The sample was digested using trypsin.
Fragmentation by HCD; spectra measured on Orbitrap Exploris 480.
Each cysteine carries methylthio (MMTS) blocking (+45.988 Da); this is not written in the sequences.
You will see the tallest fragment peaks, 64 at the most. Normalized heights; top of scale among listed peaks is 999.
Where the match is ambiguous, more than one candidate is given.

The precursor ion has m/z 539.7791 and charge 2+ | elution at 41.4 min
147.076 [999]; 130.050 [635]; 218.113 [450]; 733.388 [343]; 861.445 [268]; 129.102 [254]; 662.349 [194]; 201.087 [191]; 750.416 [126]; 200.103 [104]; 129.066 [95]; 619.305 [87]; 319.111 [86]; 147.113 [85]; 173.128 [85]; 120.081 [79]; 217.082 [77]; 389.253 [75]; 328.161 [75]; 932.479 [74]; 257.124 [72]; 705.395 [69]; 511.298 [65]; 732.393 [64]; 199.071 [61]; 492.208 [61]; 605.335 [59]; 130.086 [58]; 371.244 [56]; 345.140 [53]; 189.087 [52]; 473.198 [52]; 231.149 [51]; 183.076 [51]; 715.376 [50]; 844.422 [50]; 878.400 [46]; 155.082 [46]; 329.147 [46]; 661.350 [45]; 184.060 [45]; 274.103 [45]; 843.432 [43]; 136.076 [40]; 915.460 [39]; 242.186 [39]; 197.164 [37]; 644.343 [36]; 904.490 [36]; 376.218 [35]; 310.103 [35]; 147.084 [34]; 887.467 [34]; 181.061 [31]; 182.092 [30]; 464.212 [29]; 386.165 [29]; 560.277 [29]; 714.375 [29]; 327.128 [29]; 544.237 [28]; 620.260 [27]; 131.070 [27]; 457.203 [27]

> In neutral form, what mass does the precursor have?
A neutral mass of 1077.544 Da follows from (m/z − 1.00728) × 2.

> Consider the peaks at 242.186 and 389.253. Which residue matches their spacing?
The interval measures 147.067 and matches phenylalanine (F), residue mass 147.068.

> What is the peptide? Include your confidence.
#1 KLFSEGAQAQ (secure, 99%)

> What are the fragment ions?
immonium F at 120.081 | y1-H2O at 129.066 | y1-NH3 at 130.050 | y1 at 147.076 | int SE-CO at 189.087 | int SE-H2O at 199.071 | y2-H2O at 200.103 | y2-NH3 at 201.087 | int SE at 217.082 | y2 at 218.113 | b2 at 242.186 | int GAQ at 257.124 | int SEG at 274.103 | y3-H2O at 328.161 | y3-NH3 at 329.147 | int SEGA at 345.140 | b3-H2O at 371.244 | int EGAQ at 386.165 | b3 at 389.253 | y5-NH3 at 457.203 | b6-H2O at 644.343 | b6 at 662.349 | a7 at 705.395 | b7-H2O at 715.376 | b7 at 733.388 | b8-H2O at 843.432 | b8-NH3 at 844.422 | b8 at 861.445 | a9 at 904.490 | b9-NH3 at 915.460 | b9 at 932.479

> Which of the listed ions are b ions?
b2, b3, b6, b7, b8 and b9.